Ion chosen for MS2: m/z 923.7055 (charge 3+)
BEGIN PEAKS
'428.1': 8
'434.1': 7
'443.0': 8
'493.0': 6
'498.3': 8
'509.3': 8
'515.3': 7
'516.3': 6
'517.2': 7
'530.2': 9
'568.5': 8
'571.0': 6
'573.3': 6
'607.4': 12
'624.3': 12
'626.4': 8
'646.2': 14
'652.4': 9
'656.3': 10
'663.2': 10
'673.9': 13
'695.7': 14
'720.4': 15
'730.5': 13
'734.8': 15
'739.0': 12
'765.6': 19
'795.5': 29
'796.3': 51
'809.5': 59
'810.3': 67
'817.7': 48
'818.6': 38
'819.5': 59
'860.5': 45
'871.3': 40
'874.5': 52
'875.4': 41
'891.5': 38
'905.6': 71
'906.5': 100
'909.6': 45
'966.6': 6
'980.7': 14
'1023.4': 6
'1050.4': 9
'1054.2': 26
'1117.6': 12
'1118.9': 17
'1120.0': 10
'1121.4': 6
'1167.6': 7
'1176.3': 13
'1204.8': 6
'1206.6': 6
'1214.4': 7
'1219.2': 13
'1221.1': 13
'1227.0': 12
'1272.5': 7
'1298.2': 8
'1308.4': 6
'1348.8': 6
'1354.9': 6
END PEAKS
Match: SSSASNEFVPNTSDNN[Deamidated]N[Deamidated]NSNNHNM[Oxidation]R
Match probability: 5%
Not ruled out: SSSASNEFVPNTSDN[Deamidated]NNN[Deamidated]SNNHNM[Oxidation]R [5%]; SSSASNEFVPNTSDNN[Deamidated]NN[Deamidated]SNNHNM[Oxidation]R [5%]; SSSASNEFVPNTSDN[Deamidated]NN[Deamidated]NSNNHNM[Oxidation]R [5%]
Precursor neutral mass: 2768.095 Da
Ion assignments (first sequence):
y(4) 573.3
b(7)-NH3 or b(13)-H2O++ 646.2
b(7) 663.2
y(11)++ 673.9
b(8) 810.3
b(9)-H2O 891.5
b(9) 909.6
y(17)++ 980.7
y(18)++ 1054.2
y(9) 1117.6
y(19)++ 1118.9
b(22)++ 1167.6
y(10)-H2O 1214.4
y(21)++ 1219.2
b(13) 1308.4

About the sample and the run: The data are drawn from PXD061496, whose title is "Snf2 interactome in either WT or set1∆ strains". The sample material stems from Saccharomyces cerevisiae. Conditions of this sample: material: Snf2-GFP affinity purification; extract: GFP nanobody pull-down, in-gel trypsin digest. Protease for the digest: trypsin. The data come from Orbitrap Fusion. MS2 resolution: low (0.5 m/z tolerance).